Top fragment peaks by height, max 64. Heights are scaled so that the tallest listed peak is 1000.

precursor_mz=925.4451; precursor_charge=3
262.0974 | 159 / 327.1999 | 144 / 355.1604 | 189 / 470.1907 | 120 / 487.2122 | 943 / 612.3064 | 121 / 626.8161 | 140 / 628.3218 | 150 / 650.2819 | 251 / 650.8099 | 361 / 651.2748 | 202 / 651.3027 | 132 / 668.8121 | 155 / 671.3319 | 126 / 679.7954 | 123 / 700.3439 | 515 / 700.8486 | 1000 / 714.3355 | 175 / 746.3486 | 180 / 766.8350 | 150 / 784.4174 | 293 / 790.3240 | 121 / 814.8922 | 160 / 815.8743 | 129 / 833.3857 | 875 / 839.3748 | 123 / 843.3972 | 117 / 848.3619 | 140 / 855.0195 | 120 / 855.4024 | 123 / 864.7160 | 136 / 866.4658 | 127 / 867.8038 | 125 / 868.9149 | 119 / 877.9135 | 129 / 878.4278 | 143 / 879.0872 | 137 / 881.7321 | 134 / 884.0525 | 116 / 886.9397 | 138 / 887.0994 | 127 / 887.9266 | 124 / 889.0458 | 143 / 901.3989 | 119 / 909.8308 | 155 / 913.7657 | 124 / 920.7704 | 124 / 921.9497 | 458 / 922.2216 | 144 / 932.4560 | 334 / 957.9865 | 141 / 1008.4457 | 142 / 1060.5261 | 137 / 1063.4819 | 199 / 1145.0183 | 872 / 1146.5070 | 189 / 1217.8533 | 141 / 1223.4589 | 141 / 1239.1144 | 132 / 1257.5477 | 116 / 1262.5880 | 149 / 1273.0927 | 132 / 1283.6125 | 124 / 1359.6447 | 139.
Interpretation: LVTDQNISENWVIDSGAVSDWNVGR
Confidence: 0.90
Alternative assignments: none
Modified residues: none
Chemical formula: C120H184N34O42
Error: -6.2 ppm
Share of listed intensity explained: 17%
Observed mass: 2773.313 Da
Fragment matches: b6 (671.3319), y6 (746.3486), b7 (784.4174), y7 (833.3857), y16 2+ (887.9266), y8 (932.4560), y10 (1060.5261), y12 (1262.5880), y23-NH3 2+ (1273.0927)

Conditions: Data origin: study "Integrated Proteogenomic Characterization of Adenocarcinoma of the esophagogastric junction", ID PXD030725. Sample from Homo sapiens. The proteins had been digested by trypsin. For these measurements the instrument was autoflex.